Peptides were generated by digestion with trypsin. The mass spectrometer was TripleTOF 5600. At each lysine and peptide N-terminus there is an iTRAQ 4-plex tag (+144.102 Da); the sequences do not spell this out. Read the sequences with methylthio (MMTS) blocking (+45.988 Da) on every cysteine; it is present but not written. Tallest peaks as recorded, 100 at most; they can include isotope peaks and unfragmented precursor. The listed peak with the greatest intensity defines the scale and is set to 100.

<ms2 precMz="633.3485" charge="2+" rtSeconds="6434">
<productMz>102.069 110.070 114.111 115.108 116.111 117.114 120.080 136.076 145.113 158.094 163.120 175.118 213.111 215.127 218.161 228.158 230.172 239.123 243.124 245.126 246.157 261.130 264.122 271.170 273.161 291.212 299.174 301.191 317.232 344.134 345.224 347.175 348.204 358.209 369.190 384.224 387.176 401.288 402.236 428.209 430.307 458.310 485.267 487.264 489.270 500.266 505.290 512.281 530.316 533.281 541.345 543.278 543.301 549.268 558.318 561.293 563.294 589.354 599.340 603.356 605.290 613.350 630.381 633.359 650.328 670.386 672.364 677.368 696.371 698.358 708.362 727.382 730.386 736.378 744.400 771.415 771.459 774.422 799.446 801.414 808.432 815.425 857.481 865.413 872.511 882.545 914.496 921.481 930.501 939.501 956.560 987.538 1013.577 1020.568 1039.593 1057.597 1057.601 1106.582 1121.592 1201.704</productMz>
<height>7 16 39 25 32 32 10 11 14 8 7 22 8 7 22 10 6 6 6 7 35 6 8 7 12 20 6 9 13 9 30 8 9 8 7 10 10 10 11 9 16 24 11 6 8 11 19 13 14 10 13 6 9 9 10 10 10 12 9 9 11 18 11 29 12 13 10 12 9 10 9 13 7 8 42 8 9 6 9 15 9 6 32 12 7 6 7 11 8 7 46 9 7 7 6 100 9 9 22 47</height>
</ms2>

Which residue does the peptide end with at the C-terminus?
That is arginine (R).

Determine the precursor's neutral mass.
Neutral mass: 1264.682 Da; formula: (m/z − 1.00728) × 2.

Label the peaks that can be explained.
  175.118 y1 +R
  401.288 y3 +LI
  677.368 y5 +M[+15.9949]E
  921.481 y7 +LM
  1020.568 y8 +V
  246.157 b1 +T
  345.224 b2 +V
  458.310 b3 +L
  589.354 b4 +M
  736.378 b5 +M[+15.9949]
  865.413 b6 +E
  158.094 y1-17
  956.560 y8-64
  218.161 a1
  317.232 a2
  430.307 a3
  633.359 precursor^2+
  114.111 tag reporter
  115.108 tag reporter
  116.111 tag reporter
  117.114 tag reporter

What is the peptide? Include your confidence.
TVLMM[+15.9949]ELIR
Confidence in the match: high

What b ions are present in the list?
b1, b2, b3, b4, b5 and b6.

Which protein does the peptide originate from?
ATP synthase subunit beta (atpD, A0A2W1K1F3), residues 163 to 171.

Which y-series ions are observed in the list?
y1, y3, y5, y7 and y8.

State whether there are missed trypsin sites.
Zero missed sites.